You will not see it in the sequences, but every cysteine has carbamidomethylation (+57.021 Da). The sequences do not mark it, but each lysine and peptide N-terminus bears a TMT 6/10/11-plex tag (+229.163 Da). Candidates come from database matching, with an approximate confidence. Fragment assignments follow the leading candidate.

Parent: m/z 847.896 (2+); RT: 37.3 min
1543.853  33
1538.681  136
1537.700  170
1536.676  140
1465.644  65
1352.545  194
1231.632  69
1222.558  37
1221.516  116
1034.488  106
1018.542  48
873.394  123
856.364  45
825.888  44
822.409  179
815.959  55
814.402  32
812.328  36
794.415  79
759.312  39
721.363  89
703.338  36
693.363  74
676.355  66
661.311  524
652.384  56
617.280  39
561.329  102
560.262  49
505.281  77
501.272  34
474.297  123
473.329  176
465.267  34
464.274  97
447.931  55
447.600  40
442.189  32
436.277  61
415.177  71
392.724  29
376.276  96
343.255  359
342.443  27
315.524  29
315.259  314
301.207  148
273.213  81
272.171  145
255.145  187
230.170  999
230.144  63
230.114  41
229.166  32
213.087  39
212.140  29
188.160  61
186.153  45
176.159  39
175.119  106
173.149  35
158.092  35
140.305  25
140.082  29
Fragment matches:
m/z 175.119: y1 +R
m/z 272.171: y2 +P
m/z 560.262: y4 +QC
m/z 661.311: y5 +T
m/z 873.394: y7 +PD
m/z 1221.516: y10 +SCT
m/z 1352.545: y11 +M
m/z 343.255: b1 +I
m/z 474.297: b2 +M
m/z 561.329: b3 +S
m/z 721.363: b4 +C
m/z 822.409: b5 +T
m/z 1034.488: b7 +PD
m/z 158.092: y1-NH3
m/z 255.145: y2-NH3
m/z 415.177: y3-NH3
m/z 759.312: y6-NH3
m/z 856.364: y7-NH3
m/z 315.259: a1
m/z 693.363: a4
m/z 794.415: a5
m/z 213.087: internal PD
m/z 230.114: internal TQ
m/z 230.170: tag ion
Top candidate: IMSCTPDTQCPR
Confidence in the match: 99%
Other possibilities: none found
PTMs: only the fixed ones
Calculated monoisotopic mass: 1693.7789 Da
Intensity explained: 63%
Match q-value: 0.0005
Protein match: (E3-independent) E2 ubiquitin-conjugating enzyme UBE2O (Ube2o, Q6ZPJ3)
Protein's organism: Mus musculus
Observed mass: 1693.777 Da
Residues the ladder does not order: P6-D7, Q9-C10

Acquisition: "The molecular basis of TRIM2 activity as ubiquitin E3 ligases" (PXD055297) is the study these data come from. Species in the dataset: Homo sapiens and Mus musculus. Sample conditions: method: TMT isobaric labelling, high pH reversed-phase fractionation, nanoLC-MS/MS DDA; fraction: fraction 10. Enzyme: trypsin. The technique used to fragment the peptides was HCD.